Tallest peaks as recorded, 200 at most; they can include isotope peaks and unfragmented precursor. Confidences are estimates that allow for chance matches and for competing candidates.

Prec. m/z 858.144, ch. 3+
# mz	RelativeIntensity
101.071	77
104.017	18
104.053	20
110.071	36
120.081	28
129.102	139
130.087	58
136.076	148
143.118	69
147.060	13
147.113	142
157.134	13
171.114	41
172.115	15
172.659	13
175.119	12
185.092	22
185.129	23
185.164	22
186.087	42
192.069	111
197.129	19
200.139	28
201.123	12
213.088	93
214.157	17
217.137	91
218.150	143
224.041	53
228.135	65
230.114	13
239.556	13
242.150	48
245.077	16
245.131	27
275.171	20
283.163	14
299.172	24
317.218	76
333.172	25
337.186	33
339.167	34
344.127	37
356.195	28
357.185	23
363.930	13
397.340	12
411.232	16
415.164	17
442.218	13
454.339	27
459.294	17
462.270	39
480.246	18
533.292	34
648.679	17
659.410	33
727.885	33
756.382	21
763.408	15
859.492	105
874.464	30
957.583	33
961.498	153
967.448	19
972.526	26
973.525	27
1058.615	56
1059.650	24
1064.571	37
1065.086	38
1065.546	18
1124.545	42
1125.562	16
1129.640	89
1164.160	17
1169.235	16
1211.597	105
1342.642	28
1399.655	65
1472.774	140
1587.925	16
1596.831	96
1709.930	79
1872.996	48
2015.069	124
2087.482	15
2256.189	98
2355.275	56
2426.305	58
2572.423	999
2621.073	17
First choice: RAAREEGILGGISSGAAIYAALQVAK
Assignment confidence: 90%
Modified residues: none; Monoisotopic mass: 2571.4133 Da; Backbone bonds with an ion: 12 of 25; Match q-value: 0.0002; Source protein: Cysteine synthase (cysK, P37887); Position in protein: 255-280; Neutral mass: 2571.410 Da
Assignments:
imm. Q	101.071
y1-H2O	129.102
y1-NH3	130.087
imm. Y	136.076
y1	147.113
y2-H2O	200.139
y2-NH3	201.123
y2	218.150
int(LGG)	228.135
int(QVA)	299.172
y3	317.218
b6²⁺	357.185
b15²⁺	727.885
b16²⁺	763.408
b20²⁺	972.526
b22²⁺	1064.571
b17	1596.831
b18	1709.930
b19	1872.996
b21	2015.069
b23	2256.189
b24	2355.275
b25	2426.305
precursor	2572.423

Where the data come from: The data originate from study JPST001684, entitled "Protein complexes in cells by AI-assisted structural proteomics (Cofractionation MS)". Sample from Bacillus subtilis subsp. subtilis str. 168. The sample: strain: 168. The digesting enzyme was trypsin. Data acquired on Q Exactive.